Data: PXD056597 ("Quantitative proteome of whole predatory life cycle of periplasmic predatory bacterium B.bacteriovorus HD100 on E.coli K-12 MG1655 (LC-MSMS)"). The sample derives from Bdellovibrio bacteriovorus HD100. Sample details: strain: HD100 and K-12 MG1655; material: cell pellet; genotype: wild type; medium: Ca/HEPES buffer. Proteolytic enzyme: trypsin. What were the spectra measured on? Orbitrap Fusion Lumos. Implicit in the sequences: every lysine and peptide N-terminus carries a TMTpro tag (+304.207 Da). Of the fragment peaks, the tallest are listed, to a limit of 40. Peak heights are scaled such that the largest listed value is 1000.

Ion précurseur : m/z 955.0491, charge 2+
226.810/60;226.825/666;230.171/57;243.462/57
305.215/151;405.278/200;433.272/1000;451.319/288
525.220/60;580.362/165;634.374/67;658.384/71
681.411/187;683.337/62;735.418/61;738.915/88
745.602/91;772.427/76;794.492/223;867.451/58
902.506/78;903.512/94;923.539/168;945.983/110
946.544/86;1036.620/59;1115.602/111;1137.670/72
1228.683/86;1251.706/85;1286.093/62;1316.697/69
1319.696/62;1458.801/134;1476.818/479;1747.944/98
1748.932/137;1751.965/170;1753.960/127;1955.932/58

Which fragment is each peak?
y1+ at 451.319; y2+ at 580.362; y3+ at 681.411; y4+ at 794.492; y5+ at 923.539; y6+ at 1036.620; y7+ at 1137.670; y8+ at 1251.706; y11+ at 1476.818; y11++ at 738.915; b1+ at 433.272; b4+ at 658.384; b5+ at 772.427; b8+ at 1115.602; b9+ at 1228.683; a1+ at 405.278; whole tag at 305.215

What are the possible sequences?
QPGANTLELTEK, high, 99%

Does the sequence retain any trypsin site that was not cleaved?
It has none.

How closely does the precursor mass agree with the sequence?
From the calculated m/z, 955.0479, an error of +1.2 ppm follows.

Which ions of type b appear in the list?
b1, b4, b5, b8 and b9.